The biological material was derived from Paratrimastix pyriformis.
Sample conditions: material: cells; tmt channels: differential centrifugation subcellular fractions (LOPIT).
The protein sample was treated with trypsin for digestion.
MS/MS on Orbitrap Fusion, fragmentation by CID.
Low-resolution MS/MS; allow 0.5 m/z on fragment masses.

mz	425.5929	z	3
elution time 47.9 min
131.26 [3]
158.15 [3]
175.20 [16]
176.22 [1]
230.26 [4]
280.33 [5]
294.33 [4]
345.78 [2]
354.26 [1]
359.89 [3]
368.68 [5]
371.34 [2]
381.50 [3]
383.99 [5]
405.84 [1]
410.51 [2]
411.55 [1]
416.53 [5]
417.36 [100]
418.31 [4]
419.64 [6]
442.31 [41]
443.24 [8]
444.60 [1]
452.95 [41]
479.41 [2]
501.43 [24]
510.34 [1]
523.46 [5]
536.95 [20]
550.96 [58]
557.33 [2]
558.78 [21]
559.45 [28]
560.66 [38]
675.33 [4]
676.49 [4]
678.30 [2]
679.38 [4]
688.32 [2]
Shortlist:
* (tmt)-K(tmt)MDAPVR, very high, 99%
Modified residues: a TMT 6/10/11-plex tag on the N-terminus and a TMT 6/10/11-plex tag on K1 | Precursor error: -1.1 ppm | Intensity explained: 69% | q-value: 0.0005 | Source protein: Transmembrane 9 superfamily member (PAPYR_7008, A0ABQ8UI02) | Protein's organism: Paratrimastix pyriformis | Neutral mass: 1273.757 Da | Order taken from the database: none
Identified fragments: 175.20 is y1 +R, 371.34 is y3 +PV, 442.31 is y4 +A, 557.33 is y5 +D, 688.32 is y6 +M, 294.33 is b1++ +(tmt)-K(tmt), 359.89 is b2++ +M, 417.36 is b3++ +D, 452.95 is b4++ +A, 501.43 is b5++ +P, 550.96 is b6++ +V, 158.15 is y1-NH3, 559.45 is a1, 443.24 is y4 isotope